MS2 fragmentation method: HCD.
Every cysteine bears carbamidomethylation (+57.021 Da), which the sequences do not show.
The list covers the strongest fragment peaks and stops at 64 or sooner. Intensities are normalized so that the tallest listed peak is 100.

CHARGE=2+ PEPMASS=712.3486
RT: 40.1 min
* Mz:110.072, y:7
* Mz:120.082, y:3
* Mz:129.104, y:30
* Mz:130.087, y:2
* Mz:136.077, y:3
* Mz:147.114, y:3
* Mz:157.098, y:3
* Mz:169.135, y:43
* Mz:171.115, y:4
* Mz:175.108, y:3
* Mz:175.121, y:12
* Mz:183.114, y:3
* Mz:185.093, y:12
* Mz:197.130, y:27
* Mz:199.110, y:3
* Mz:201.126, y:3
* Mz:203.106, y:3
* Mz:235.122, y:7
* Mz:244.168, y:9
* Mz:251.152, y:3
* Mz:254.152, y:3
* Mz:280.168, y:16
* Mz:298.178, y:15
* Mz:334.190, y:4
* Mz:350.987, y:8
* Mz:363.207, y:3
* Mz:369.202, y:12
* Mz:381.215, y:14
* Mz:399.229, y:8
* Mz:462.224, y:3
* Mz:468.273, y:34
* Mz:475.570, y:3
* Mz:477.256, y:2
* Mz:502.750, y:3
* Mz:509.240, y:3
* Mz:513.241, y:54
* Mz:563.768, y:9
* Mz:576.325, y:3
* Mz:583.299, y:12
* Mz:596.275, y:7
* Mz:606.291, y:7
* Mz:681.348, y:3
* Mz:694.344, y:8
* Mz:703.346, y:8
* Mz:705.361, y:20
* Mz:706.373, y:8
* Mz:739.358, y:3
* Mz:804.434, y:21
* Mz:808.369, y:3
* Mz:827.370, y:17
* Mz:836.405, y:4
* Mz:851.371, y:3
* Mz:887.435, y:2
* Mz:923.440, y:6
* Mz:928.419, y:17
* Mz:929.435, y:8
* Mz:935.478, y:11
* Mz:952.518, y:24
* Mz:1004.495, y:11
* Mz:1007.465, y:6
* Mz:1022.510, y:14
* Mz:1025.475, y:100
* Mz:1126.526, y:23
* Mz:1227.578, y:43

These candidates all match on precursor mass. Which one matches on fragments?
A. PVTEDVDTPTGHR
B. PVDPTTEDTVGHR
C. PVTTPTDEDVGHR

Candidate C, PVTTPTDEDVGHR. Match counts for b and y ions: 7 for A, 5 for B and 14 for C.

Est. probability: 99%
Matched peaks: 175.121 is y1 +R; 369.202 is y3 +GH; 468.273 is y4 +V; 583.299 is y5 +D; 827.370 is y7 +DE; 928.419 is y8 +T; 1025.475 is y9 +P; 513.241 is y9(2+); 1126.526 is y10 +T; 563.768 is y10(2+); 1227.578 is y11 +T; 197.130 is b2 +PV; 298.178 is b3 +T; 399.229 is b4 +T; 1007.465 is y9-H2O; 280.168 is b3-H2O; 381.215 is b4-H2O; 694.344 is b7-H2O; 169.135 is a2; 703.346 is p-H2O(2+); 129.104 is int. VG-CO; 157.098 is int. VG; 171.115 is int. TP-CO; 175.108 is int. TT-CO; 183.114 is int. VT-H2O; 185.093 is int. TT-H2O; 199.110 is int. TP; 201.126 is int. VT; 203.106 is int. TT; 110.072 is immonium H